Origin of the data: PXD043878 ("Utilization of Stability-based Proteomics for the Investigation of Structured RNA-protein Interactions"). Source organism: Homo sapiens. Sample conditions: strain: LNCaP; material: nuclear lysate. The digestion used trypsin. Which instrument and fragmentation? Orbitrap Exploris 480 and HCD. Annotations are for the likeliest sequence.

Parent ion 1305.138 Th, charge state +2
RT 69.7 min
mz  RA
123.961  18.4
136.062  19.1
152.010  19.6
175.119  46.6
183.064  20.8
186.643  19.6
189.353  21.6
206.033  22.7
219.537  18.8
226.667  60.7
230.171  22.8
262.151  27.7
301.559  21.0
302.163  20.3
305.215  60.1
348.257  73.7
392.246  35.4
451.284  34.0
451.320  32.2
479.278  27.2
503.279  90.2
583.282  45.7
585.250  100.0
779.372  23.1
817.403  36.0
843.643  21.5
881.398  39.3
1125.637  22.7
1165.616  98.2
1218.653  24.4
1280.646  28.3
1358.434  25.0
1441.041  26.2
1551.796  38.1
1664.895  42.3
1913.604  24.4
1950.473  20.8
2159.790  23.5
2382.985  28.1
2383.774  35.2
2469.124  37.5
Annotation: 175.119 is y1 +R, 262.151 is y2 +S, 583.282 is y5 +SFS, 1165.616 is y10, 1280.646 is y11 +D, 1551.796 is y14 +SAI, 1664.895 is y15 +I, 392.246 is b1 +[TMTpro]-S, 479.278 is b2 +S, 881.398 is b6-CH4SO, 451.284 is a2, 305.215 is intact tag
First choice: [TMTpro]-SSM[Oxidation]GM[Oxidation]DISAIDLINIESFSSR
Confidence: fairly confident, 90%
Also possible: none in contention
Molecular formula: C103[13C]7H182N26[15N]2O40S2; Calculated mass: 2608.2685 Da; Bonds covered: 9 of 20; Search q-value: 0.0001; From protein: Nucleolar protein 56 (NOP56, O00567); Order not fixed by the main ion series: M3-D6, S8-I10, L12-E16, S17-S19